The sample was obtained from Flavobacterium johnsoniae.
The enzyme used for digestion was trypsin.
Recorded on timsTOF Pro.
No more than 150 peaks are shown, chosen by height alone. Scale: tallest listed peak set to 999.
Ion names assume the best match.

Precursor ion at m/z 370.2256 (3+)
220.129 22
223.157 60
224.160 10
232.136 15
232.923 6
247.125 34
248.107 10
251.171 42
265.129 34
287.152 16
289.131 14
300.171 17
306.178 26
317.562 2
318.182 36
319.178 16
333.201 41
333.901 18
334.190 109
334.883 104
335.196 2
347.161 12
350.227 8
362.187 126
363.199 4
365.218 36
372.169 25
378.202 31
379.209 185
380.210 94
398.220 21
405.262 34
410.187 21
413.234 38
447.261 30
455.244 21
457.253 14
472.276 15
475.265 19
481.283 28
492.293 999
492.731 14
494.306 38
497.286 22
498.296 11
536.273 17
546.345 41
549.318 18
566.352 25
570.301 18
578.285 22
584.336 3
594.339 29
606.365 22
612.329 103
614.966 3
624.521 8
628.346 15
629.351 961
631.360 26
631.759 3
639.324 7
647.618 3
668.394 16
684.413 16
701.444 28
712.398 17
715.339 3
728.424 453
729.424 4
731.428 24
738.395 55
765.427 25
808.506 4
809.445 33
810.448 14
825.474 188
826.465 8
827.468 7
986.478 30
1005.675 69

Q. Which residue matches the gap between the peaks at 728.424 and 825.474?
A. gap=97.050; residue=proline (P); residue mass=97.053

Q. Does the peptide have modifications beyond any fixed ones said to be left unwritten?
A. No, none.

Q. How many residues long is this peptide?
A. A total of 10 residues.

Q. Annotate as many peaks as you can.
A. 318.182 int LFG, 334.190 int PVH, 335.196 int PVH 13C, 362.187 y3-NH3, 379.209 y3, 380.210 y3 13C, 398.220 int HLF, 475.265 y4-NH3, 492.293 y4, 497.286 int VHLF, 594.339 int PVHLF, 612.329 y5-NH3, 629.351 y5, 728.424 y6, 729.424 y6 13C, 825.474 y7

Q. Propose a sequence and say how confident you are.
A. AIVPVHLFGR
ID confidence: firm, 99%
Close rivals: n/a

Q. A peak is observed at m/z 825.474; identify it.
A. The signal at m/z 825.474 corresponds to y7, namely the last 7 residues (PVHLFGR), charge 1+.

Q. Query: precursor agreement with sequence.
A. Error in ppm: -0.3 (calculated m/z 370.2257).

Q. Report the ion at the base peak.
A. m/z 492.293 is labelled y4, which refers to the last 4 residues (LFGR), charge 1+.